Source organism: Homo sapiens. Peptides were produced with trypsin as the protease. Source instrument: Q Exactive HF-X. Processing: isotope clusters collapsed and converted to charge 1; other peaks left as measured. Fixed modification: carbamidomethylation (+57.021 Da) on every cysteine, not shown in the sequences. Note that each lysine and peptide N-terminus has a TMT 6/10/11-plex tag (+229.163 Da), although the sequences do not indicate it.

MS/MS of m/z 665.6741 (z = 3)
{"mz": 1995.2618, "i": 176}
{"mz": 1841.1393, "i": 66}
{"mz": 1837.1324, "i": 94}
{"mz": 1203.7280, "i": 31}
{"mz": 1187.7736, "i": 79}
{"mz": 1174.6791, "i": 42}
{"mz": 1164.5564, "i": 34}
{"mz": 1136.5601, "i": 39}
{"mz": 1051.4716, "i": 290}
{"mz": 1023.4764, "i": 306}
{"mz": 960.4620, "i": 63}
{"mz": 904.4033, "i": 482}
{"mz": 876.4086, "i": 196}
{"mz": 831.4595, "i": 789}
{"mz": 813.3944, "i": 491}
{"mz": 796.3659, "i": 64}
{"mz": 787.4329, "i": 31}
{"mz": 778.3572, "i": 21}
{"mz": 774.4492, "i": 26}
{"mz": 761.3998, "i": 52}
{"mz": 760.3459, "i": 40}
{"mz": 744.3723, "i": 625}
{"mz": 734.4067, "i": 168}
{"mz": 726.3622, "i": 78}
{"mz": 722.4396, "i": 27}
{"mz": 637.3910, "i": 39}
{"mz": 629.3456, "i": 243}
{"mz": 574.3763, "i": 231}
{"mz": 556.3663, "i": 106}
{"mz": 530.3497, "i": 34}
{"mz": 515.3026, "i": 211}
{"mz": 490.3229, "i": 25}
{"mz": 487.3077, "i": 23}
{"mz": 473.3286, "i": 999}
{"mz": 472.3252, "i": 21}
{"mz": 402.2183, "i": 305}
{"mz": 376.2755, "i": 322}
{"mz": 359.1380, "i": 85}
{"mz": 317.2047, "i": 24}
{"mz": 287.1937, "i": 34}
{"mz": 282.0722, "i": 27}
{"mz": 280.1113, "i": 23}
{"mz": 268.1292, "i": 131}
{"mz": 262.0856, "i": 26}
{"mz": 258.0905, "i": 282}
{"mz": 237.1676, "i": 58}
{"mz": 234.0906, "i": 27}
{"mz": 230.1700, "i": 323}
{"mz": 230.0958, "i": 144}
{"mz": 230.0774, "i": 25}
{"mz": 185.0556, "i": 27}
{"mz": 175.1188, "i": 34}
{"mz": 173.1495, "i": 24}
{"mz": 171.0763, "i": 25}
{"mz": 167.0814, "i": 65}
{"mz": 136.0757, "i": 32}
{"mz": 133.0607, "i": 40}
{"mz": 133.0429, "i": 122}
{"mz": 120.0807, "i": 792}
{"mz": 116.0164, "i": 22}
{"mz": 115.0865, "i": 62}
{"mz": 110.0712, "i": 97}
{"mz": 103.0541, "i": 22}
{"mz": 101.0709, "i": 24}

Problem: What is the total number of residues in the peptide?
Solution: Its length is 13 residues.

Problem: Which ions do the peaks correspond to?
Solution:
m/z 376.28: y1 +K
m/z 473.33: y2 +P
m/z 237.17: y2^2
m/z 574.38: y3 +T
m/z 734.41: y4 +C
m/z 831.46: y5 +P
m/z 287.19: b1 +G
m/z 402.22: b2 +D
m/z 515.30: b3 +L
m/z 629.35: b4 +N
m/z 744.37: b5 +D
m/z 904.40: b6 +C
m/z 1051.47: b7 +F
m/z 1164.56: b8 +I
m/z 556.37: y3-H2O
m/z 726.36: b5-H2O
m/z 487.31: a3
m/z 876.41: a6
m/z 1023.48: a7
m/z 1136.56: a8
m/z 230.08: ND internal
m/z 230.10: PC-CO internal
m/z 234.09: CT-CO internal
m/z 258.09: PC internal
m/z 262.09: CT internal
m/z 359.14: PCT internal
m/z 120.08: Imm-F
m/z 133.04: Imm-C(cam)
m/z 230.17: tag ion

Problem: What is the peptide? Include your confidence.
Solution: {"GDLNDCFIPCTPK": "99%"}

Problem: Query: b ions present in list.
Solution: b1, b2, b3, b4, b5, b6, b7 and b8.

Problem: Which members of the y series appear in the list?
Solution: y1, y2, y3, y4 and y5.